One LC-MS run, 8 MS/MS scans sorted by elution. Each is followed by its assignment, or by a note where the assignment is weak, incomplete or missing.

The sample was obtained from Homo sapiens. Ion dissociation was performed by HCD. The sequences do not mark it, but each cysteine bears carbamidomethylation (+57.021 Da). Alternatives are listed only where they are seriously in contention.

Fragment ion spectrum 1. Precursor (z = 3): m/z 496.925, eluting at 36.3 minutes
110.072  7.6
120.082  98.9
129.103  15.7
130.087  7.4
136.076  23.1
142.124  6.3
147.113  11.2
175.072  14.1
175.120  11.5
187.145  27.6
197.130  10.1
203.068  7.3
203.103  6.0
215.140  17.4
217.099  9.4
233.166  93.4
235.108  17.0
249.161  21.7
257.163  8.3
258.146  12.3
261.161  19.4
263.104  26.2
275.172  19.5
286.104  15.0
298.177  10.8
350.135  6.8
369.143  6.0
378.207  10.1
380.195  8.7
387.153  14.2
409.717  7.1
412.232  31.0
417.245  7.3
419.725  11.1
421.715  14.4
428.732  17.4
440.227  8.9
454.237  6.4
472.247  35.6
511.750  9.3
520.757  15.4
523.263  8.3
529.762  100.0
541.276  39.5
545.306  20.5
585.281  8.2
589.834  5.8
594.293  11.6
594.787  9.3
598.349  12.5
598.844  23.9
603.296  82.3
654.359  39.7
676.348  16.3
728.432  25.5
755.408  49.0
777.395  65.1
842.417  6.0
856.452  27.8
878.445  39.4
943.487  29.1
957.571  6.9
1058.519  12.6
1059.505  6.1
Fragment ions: 110.072 immonium H, 120.082 immonium F, 129.103 y1-H2O, 130.087 y1-NH3, 147.113 y1, 175.072 internal DS-CO, 203.068 internal DS, 203.103 internal TT, 233.166 internal LF-CO, 235.108 internal FD-CO, 257.163 y2-H2O, 258.146 y2-NH3, 261.161 internal LF, 263.104 internal FD, 275.172 y2, 350.135 internal FDS, 378.207 y6++, 380.195 internal LEH, 412.232 y3, 419.725 y7-H2O++, 428.732 y7++, 440.227 y11+++, 472.247 y8++, 520.757 y9-H2O++, 523.263 y4-H2O, 529.762 y9++, 541.276 y4, 594.293 y10-H2O++, 594.787 y10-NH3++, 603.296 y10++, 654.359 y5, 755.408 y6, 856.452 y7, 943.487 y8, 1058.519 y9
Putative IDs:
- (ac)-KLFDSTTLEHQK (85%)
- anything else (15%)
Formula: C66H105N17O22; Cleavages seen: 11 of 11; Organism: Homo sapiens; Residues the ladder does not order: none
Probable second peptide in the scan: ITTMQLER (2+), giving 175.120 y1, 215.140 b2, 417.245 y3, 545.306 y4, 676.348 y5, 777.395 y6, 878.445 y7

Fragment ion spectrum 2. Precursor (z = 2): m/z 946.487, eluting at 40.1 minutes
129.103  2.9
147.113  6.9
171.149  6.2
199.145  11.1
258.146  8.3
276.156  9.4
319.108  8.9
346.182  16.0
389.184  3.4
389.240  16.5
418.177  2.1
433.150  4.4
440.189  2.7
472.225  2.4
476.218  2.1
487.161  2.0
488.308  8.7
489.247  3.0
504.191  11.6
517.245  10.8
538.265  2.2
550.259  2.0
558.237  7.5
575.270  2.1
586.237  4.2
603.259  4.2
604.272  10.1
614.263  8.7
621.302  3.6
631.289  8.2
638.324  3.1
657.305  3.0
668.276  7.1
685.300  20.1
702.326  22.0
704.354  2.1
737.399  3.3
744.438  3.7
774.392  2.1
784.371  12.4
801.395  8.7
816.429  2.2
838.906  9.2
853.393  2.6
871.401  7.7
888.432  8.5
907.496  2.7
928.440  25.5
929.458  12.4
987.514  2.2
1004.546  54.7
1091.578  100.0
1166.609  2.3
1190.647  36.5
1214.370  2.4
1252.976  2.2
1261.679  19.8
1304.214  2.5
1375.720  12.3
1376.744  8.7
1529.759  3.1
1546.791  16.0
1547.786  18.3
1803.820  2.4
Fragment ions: 129.103 y1-H2O, 147.113 y1, 171.149 a2, 199.145 b2, 258.146 y2-H2O, 276.156 y2, 319.108 internal M(ox)GN, 346.182 b3, 389.184 internal PYQ, 389.240 y3, 418.177 internal VM(ox)GN, 433.150 internal M(ox)GNN, 476.218 internal SPYQ, 488.308 y4, 517.245 b5, 614.263 b6-NH3, 631.289 b6, 638.324 b7-CH4SO, 685.300 b7-NH3, 702.326 b7, 737.399 b8-CH4SO, 784.371 b8-NH3, 801.395 b8, 838.906 y15-NH3++, 871.401 b9-NH3, 888.432 b9, 907.496 y7, 987.514 y8-NH3, 1004.546 y8, 1091.578 y9, 1190.647 y10, 1261.679 y11, 1375.720 y12, 1529.759 y14-NH3, 1546.791 y14, 1547.786 y14 iso1
Putative IDs:
- VVM(ox)GNNAVSPYQQVIEK (99%)
Formula: C82H134N22O27S; Cleavages seen: 12 of 16; Organism: Homo sapiens; Residues the ladder does not order: G4-N5, Y11-Q13

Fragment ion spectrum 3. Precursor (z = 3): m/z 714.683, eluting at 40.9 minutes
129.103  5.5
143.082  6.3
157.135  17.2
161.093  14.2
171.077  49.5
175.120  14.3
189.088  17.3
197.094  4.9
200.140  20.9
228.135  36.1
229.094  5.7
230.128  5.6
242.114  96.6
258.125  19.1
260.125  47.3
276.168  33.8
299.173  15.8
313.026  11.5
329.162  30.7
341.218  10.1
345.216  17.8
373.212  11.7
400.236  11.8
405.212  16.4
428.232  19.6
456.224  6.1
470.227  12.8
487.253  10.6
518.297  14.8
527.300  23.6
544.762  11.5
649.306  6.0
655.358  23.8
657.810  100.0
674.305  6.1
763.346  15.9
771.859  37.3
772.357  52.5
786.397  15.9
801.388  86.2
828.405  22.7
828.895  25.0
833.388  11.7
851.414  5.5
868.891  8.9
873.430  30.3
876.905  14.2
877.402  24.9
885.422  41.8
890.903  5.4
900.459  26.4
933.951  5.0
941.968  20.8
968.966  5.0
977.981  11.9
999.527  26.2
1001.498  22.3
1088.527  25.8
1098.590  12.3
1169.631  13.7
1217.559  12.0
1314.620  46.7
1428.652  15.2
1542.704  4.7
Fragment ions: 161.093 a2, 171.077 b2-H2O, 175.120 y1, 189.088 b2, 200.140 internal IN-CO, 228.135 internal IN, 229.094 internal NN, 242.114 b3-H2O, 260.125 b3, 276.168 y2, 299.173 internal AIN, 341.218 internal INL, 345.216 a4, 373.212 b4, 405.212 y3, 456.224 internal NLNN, 470.227 b5-NH3, 487.253 b5, 518.297 y4, 544.762 y9++, 649.306 y11-NH3++, 655.358 y5, 657.810 y11++, 763.346 y13-NH3++, 771.859 y13++, 772.357 y13++ iso1, 786.397 y6, 828.405 y14++, 873.430 y7, 876.905 y15-NH3++, 877.402 y15-NH3++ iso1, 885.422 y15++, 933.951 b17++, 941.968 y16++, 968.966 y17-NH3++, 1001.498 y8, 1088.527 y9, 1217.559 y10, 1314.620 y11, 1428.652 y12, 1542.704 y13
Putative IDs:
- STAINLNNPESQSMHLETR (99%)
Formula: C87H144N28O33S; Cleavages seen: 17 of 18; Organism: Homo sapiens; Residues the ladder does not order: S1-T2

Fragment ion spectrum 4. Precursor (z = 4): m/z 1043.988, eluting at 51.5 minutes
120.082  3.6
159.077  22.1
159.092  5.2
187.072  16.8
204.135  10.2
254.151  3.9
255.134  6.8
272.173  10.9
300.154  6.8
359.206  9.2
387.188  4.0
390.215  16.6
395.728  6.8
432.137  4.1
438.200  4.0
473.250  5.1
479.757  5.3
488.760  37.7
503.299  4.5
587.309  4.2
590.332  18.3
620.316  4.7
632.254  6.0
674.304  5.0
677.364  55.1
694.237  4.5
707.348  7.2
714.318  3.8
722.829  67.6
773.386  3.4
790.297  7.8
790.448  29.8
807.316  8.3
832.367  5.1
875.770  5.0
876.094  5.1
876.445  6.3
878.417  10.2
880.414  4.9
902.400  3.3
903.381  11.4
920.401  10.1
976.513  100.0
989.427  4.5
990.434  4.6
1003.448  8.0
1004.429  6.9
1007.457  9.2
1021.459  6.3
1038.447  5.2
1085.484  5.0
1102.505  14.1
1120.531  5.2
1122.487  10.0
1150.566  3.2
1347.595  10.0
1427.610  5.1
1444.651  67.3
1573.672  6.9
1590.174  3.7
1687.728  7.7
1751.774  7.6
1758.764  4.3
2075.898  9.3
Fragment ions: 120.082 immonium F, 272.173 y2, 359.206 y3, 432.137 internal DNSD, 438.200 internal NEPP, 473.250 y4, 620.316 y5, 674.304 y12++, 707.348 y6, 714.318 y13-NH3++, 722.829 y13++, 878.417 y8, 990.434 y9-NH3, 1007.457 y9, 1038.447 y19++, 1122.487 y10, 1347.595 y12, 1427.610 y13-NH3, 1444.651 y13, 1687.728 y15, 1758.764 y16, 2075.898 y19
Putative IDs:
- (carb)-KLFFDKRDNSDFDLLTVSETANEPPQDEGNSFNSPR (90%)
Formula: C180H270N50O65; Cleavages seen: 13 of 35; Organism: Homo sapiens; Residues the ladder does not order: K1-V17, S18-T20, N22-E23, P25-Q26, G29-N30, P35-R36

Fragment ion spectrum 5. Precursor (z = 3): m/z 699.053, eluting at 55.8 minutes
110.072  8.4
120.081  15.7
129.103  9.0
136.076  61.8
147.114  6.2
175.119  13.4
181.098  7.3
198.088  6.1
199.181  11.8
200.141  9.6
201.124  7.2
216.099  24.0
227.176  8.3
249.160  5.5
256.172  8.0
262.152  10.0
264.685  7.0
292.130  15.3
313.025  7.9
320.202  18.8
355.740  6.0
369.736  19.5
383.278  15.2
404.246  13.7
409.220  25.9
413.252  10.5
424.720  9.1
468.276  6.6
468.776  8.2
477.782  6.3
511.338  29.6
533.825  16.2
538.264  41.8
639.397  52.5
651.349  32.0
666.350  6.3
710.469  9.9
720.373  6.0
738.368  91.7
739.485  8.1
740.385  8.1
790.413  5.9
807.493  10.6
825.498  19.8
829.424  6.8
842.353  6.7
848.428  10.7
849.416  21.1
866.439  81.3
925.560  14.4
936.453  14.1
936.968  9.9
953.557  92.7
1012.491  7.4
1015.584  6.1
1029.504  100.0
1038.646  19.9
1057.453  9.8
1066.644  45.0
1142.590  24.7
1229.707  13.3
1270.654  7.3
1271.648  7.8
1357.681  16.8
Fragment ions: 120.081 immonium F, 136.076 immonium Y, 175.119 y1, 198.088 internal SQ-H2O, 199.181 internal LL-CO, 201.124 internal SI, 216.099 internal SQ, 227.176 internal LL, 256.172 b4++, 262.152 y2, 292.130 internal YQ, 320.202 b5++, 369.736 b6++, 383.278 b3, 404.246 b7-H2O++, 409.220 y3, 413.252 b7++, 424.720 y7-H2O++, 468.276 b8-H2O++, 511.338 b4, 533.825 b9++, 538.264 y4, 639.397 b5, 651.349 y5, 720.373 y6-H2O, 807.493 b7-H2O, 825.498 b7, 848.428 y7-H2O, 849.416 y7-NH3, 866.439 y7, 925.560 a8, 953.557 b8, 1029.504 y8, 1038.646 a9, 1066.644 b9, 1142.590 y9, 1229.707 b10, 1270.654 y10, 1271.648 y10 iso1, 1357.681 y11
Putative IDs:
- RLLQQVSQIYQSIEFSR (99%)
Formula: C93H151N27O28; Cleavages seen: 13 of 16; Organism: Homo sapiens; Residues the ladder does not order: R1-L3, Q11-S12

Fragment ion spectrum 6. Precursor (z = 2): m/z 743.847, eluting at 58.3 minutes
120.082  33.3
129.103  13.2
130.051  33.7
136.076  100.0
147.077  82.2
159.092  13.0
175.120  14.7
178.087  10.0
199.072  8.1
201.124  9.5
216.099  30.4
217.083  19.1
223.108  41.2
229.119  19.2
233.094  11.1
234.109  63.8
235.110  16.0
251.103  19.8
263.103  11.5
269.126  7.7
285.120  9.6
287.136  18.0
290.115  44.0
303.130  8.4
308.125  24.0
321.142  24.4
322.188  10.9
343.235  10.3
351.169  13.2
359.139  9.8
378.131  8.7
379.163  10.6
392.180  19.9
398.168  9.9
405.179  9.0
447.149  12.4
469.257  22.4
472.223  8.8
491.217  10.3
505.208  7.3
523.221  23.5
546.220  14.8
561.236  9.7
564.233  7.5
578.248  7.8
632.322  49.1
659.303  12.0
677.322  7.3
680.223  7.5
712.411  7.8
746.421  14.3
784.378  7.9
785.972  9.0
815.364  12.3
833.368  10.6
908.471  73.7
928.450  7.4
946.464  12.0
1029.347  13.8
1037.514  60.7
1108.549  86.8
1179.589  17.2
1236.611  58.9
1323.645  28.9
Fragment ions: 120.082 immonium F, 136.076 immonium Y, 175.120 y1, 216.099 internal SGA, 223.108 a2, 233.094 b2-H2O, 251.103 b2, 287.136 internal SGAA, 290.115 b3-H2O, 308.125 b3, 322.188 y2, 351.169 a4, 379.163 b4, 469.257 y3, 561.236 b6-H2O, 632.322 y4, 908.471 y6, 1037.514 y7, 1108.549 y8, 1179.589 y9, 1236.611 y10, 1323.645 y11
Putative IDs:
- YSGAAEYLYFFR (90%)
Formula: C73H95N15O19; Cleavages seen: 10 of 11; Organism: Homo sapiens; Residues the ladder does not order: Y7-L8

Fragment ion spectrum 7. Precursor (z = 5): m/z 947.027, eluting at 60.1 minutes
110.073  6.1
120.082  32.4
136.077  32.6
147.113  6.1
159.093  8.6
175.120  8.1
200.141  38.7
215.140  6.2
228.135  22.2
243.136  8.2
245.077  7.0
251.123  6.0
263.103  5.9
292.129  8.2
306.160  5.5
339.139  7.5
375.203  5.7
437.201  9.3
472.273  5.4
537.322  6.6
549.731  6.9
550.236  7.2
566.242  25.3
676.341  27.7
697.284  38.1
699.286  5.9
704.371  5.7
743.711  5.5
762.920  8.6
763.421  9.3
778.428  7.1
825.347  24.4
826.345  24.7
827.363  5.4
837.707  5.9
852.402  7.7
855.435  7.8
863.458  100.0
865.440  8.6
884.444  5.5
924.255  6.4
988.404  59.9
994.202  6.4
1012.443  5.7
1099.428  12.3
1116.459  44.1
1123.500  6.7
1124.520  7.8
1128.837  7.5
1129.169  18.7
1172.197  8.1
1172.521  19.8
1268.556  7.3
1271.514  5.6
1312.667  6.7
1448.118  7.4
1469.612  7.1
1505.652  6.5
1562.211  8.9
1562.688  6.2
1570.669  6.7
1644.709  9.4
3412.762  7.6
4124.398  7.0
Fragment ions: 110.073 immonium H, 120.082 immonium F, 136.077 immonium Y, 175.120 y1, 200.141 internal VQ-CO, 215.140 internal IT, 228.135 internal VQ, 243.136 internal LE, 245.077 internal ED, 263.103 internal DF, 292.129 internal QY, 306.160 y2, 437.201 y3, 549.731 y8-H2O++, 550.236 y8-H2O++ iso1, 566.242 y4, 697.284 y5, 825.347 y6, 826.345 y6 iso1, 863.458 b15++, 988.404 y7, 1099.428 y8-NH3, 1116.459 y8
Putative IDs:
- LLGLVVEDRLEITNCFPFPQHTEDDADFDEVQYQMEMMR (60%)
- anything else (40%)

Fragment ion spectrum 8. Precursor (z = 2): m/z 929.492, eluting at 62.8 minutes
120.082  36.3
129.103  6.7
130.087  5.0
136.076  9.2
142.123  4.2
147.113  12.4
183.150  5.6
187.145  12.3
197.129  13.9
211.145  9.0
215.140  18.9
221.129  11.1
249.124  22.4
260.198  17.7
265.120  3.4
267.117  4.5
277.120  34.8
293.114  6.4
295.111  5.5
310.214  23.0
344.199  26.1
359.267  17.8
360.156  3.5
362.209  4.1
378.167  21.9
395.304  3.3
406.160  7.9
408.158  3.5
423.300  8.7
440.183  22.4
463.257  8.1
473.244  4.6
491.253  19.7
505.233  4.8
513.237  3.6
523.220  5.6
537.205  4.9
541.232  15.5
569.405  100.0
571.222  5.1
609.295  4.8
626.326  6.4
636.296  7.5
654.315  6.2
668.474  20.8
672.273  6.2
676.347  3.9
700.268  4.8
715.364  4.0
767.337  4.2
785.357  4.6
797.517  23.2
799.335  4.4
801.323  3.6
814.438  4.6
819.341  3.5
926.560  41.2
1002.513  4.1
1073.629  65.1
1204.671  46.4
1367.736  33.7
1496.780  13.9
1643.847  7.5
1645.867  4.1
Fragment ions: 120.082 immonium F, 129.103 y1-H2O, 130.087 y1-NH3, 136.076 immonium Y, 147.113 y1, 183.150 internal PI-CO, 187.145 a2, 197.129 b2-H2O, 211.145 internal PI, 215.140 b2, 221.129 internal TF-CO, 249.124 internal TF, 260.198 y2, 265.120 internal EY-CO, 267.117 internal YM-CO, 277.120 internal FE, 293.114 internal EY, 295.111 internal YM, 310.214 internal VPI, 344.199 b3-H2O, 359.267 y3, 360.156 internal TFE-H2O, 362.209 b3, 378.167 internal TFE, 406.160 internal FEE, 408.158 internal MFE, 423.300 internal PIVI, 440.183 internal FEY, 463.257 a4, 473.244 b4-H2O, 491.253 b4, 505.233 internal FEEV, 537.205 internal MFEE, 541.232 internal TFEY, 569.405 y5, 571.222 internal FEYM, 654.315 b5, 668.474 y6, 785.357 b6, 797.517 y7, 926.560 y8, 1073.629 y9, 1204.671 y10, 1367.736 y11, 1496.780 y12, 1643.847 y13
Putative IDs:
- ITFEYMFEEVPIVIK (99%)
Formula: C90H136N16O24S; Cleavages seen: 12 of 14; Organism: Homo sapiens; Residues the ladder does not order: I1-T2, P11-I12